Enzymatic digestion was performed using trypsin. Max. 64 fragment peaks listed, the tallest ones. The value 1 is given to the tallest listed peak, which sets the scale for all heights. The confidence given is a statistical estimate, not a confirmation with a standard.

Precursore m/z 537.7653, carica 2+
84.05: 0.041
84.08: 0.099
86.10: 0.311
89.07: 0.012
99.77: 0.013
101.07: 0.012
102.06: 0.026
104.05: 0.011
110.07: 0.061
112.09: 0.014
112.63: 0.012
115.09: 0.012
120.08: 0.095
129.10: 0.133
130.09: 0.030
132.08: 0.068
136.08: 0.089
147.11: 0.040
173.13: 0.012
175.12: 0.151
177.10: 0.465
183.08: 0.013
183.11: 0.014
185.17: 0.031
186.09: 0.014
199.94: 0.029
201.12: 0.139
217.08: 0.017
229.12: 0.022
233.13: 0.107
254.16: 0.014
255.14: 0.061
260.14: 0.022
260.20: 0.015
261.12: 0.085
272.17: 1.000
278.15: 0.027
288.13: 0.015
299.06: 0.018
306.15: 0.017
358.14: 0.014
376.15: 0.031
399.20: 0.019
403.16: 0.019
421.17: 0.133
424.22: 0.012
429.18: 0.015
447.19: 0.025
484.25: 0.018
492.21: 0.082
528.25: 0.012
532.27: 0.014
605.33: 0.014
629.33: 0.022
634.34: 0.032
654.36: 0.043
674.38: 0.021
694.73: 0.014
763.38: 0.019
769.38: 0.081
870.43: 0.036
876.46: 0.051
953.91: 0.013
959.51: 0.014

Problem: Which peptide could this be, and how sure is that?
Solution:
* [Carbamidomethyl]-FTDAVPDPR: 90%

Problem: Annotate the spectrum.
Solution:
272.17: y(2)
177.10: a(1)
175.12: y(1)
421.17: b(3)
120.08: imm. F
492.21: b(4)
769.38: y(7)
255.14: y(2)-NH3
654.36: y(6)
870.43: y(8)
278.15: a(2)
403.16: b(3)-H2O
484.25: y(4)
306.15: b(2)
217.08: int. TD
288.13: b(2)-H2O
254.16: y(2)-H2O
112.09: imm. R-NH3

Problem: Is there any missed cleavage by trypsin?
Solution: Zero.

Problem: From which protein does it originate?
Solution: Calcium-transporting ATPase (A0A5K4EN06), residues 190 to 198; it is shared, with other genes numbering 2.

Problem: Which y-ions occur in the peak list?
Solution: y1, y2, y4, y6, y7 and y8.